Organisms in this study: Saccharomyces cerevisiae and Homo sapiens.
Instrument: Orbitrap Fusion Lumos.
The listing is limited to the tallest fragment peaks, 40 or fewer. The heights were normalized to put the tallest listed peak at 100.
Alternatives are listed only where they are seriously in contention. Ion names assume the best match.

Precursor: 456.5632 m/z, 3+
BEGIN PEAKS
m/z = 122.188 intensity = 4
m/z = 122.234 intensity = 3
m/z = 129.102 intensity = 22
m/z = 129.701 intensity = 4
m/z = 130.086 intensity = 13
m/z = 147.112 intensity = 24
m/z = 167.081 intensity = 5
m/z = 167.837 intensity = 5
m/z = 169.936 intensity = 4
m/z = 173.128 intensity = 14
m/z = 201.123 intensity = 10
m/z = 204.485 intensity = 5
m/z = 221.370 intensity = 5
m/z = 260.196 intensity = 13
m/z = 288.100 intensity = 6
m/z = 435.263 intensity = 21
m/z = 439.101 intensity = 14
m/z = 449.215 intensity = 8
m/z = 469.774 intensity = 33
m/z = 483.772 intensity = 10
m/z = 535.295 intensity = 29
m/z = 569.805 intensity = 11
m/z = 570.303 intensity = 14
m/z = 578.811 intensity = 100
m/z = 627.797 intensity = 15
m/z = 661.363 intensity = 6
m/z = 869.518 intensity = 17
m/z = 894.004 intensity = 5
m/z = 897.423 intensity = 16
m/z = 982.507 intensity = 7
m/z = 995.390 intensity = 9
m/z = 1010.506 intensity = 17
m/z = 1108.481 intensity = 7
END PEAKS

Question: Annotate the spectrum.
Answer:
* 147.11 = y1 +K
* 260.20 = y2 +L
* 869.52 = y7
* 435.26 = y7^2
* 627.80 = y10^2 +SMS(+79.97)
* 201.12 = b2 +IS
* 995.39 = b8
* 1108.48 = b9 +L
* 129.10 = y1-18
* 130.09 = y1-17
* 469.77 = y8-98^2
* 535.30 = y9-98^2
* 578.81 = y10-98^2
* 897.42 = b8-98
* 449.22 = b8-98^2
* 1010.51 = b9-98
* 173.13 = a2

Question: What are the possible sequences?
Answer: ISMS(+79.97)PNRELLK (99%)

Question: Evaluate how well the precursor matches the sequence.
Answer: Error in ppm: -0.2 (calculated m/z 456.5633).

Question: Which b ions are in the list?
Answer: b2, b8 and b9.